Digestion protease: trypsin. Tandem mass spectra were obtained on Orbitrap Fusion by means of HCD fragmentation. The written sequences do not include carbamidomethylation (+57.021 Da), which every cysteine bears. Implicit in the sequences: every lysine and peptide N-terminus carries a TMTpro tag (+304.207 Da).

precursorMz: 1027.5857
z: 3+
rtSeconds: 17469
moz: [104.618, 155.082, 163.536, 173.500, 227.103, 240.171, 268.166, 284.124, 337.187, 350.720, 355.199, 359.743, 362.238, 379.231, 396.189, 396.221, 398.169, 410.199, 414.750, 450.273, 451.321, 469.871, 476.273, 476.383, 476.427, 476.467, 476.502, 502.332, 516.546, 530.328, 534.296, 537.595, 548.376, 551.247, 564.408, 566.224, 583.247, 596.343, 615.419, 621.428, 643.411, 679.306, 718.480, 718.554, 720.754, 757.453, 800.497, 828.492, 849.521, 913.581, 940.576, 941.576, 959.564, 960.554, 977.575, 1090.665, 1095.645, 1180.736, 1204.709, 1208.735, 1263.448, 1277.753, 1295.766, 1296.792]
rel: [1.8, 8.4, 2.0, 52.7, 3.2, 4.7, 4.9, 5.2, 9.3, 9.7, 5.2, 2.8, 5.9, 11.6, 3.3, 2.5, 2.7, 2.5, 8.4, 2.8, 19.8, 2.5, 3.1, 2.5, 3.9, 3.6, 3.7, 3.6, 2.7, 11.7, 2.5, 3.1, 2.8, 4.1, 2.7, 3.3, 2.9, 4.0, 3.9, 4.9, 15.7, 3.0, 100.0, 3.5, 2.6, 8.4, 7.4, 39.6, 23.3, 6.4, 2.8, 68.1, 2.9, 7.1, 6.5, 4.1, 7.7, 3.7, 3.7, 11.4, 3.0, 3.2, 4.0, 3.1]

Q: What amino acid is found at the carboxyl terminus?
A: It is lysine (K).

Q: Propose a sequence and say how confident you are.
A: GPAIGGALPGISIQGPEGNLQMPGIK
Confidence: very high

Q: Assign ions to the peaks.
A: 718.480 [y4] | 941.576 [b8] | 828.492 [b7] | 849.521 [y5] | 451.321 [y1] | 643.411 [b4] | 530.328 [b3] | 1208.735 [b11] | 155.082 [internal PG] | 757.453 [b6] | 1095.645 [b10] | 800.497 [a7] | 960.554 [y6-NH3] | 977.575 [y6] | 913.581 [a8] | 362.238 [b1] | 284.124 [internal GPE] | 355.199 [internal PGIS] | 621.428 [y3] | 268.166 [internal LPG] | 1090.665 [y7] | 1295.766 [b12] | 596.343 [internal PGISIQ] | 615.419 [a4] | 1204.709 [y8] | 1180.736 [a11] | 502.332 [a3] | 1277.753 [b12-H2O] | 227.103 [internal PE] | 359.743 [y4 2+] | 398.169 [internal PEGN] | 564.408 [y2]

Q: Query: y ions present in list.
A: y1, y2, y3, y4, y5, y6, y7 and y8.

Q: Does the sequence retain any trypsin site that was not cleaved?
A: Zero missed sites.

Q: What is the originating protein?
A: AHNAK nucleoprotein (Ahnak, E9Q616), residues 5253 to 5278.